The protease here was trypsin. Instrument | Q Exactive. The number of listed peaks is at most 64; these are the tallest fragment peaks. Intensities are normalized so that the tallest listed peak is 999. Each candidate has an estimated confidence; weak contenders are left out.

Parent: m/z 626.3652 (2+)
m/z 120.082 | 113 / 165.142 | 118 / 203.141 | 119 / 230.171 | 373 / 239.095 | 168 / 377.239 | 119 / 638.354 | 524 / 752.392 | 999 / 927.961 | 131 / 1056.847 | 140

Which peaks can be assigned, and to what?
y_2 +AL 203.141
b_1 +[TMT6plex]-F 377.239
b_3 +FN 638.354
b_4 +N 752.392
imm F 120.082
tag ion 230.171

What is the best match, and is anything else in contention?
1. [TMT6plex]-FFNNLALAL (confidence 98%)